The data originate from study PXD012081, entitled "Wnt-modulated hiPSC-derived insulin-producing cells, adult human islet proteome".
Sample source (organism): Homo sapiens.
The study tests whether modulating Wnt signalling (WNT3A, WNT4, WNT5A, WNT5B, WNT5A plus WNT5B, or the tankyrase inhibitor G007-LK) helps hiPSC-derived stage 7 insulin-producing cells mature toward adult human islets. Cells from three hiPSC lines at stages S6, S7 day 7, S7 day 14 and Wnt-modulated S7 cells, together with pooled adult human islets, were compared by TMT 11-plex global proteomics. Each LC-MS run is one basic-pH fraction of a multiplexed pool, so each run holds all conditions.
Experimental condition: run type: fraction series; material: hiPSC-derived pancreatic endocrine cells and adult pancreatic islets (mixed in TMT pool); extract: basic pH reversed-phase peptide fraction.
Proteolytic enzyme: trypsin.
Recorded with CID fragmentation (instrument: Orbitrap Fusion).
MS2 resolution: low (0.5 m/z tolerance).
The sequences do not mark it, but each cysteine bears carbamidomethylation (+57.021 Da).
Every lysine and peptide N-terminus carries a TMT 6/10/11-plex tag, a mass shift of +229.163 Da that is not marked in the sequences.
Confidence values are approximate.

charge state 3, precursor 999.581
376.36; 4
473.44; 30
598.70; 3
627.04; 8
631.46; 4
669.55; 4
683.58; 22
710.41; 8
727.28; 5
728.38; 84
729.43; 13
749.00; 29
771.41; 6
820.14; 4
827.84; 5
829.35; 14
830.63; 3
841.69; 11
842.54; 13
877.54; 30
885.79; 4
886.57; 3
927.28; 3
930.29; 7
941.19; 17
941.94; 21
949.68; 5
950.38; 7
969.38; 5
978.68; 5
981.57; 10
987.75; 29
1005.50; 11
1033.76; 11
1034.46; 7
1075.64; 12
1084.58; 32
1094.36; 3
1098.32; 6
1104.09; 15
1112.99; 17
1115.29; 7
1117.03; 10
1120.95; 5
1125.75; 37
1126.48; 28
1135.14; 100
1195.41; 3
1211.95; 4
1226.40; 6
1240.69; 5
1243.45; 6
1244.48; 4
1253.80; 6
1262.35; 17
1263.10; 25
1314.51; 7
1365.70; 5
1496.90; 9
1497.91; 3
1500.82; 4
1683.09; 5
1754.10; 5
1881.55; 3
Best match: SPKPLLTGLMWAQQGTTPGTPK, 99%
Modified residues: only the fixed ones
Formula: C128[13C]12H229N30[15N]3O36S
Calculated mass: 2995.7137 Da
Share of listed intensity explained: 73%
Taxon: Homo sapiens
Order taken from the database: S1-K3, P4-L5, L6-G8, G19-T20
Labelled peaks:
- 376.36: y1
- 473.44: y2
- 631.46: y4
- 728.38: y5
- 829.35: y6
- 930.29: y7
- 987.75: y8
- 1243.45: y10
- 1314.51: y11
- 1500.82: y12
- 771.41: b3
- 981.57: b5
- 627.04: b8++
- 1365.70: b9
- 683.58: b9++
- 1496.90: b10
- 749.00: b10++
- 1683.09: b11
- 841.69: b11++
- 1754.10: b12
- 877.54: b12++
- 941.94: b13++
- 1005.50: b14++
- 1033.76: b15++
- 1084.58: b16++
- 1135.14: b17++
- 1263.10: b20++
- 710.41: y5-H2O
- 969.38: y8-H2O
- 1075.64: b16-H2O++
- 1253.80: b20-H2O++
- 1126.48: b17-H2O++ or b17-NH3++
- 729.43: y5 13C
- 1244.48: y10 13C
- 1497.91: b10 13C